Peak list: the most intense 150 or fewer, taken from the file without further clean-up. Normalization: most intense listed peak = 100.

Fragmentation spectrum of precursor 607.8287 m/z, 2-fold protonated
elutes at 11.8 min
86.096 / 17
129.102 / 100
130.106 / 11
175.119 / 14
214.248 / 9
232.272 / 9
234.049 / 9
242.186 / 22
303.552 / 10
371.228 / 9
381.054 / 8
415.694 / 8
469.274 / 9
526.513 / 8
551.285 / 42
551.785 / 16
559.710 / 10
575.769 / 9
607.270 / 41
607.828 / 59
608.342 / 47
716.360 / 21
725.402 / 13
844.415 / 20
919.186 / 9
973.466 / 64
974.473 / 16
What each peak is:
973.47,y8
607.83,p^2
551.29,y9^2
242.19,b2
716.36,y6
86.10,imm. L/I
974.47,y8 13C
551.79,y9^2 13C
175.12,y1
371.23,b3
Peptide candidates:
#1 LKEQNEALNR (0.99)
Mods: none
Molecular formula: C50H87N17O18
Calculated mass: 1213.6415 Da
Mass error: +1.1 ppm
Bonds covered: 5 of 9
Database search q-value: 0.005
Protein match: FYVE and coiled-coil domain autophagy adaptor 1 (FYCO1, A0AAA9SH98)
Species: Bos taurus
Observed mass: 1213.643 Da
Residues whose order the peaks leave open: N5-N9

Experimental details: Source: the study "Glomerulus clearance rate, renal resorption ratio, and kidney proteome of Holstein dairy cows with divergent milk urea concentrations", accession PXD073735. Sample source (organism): Bos taurus. Sample details: strain: German Holstein; material: kidney cortex and medulla; medium: total mixed ration, 15% crude protein. Proteins were proteolysed with trypsin. Acquisition was done on Q Exactive HF.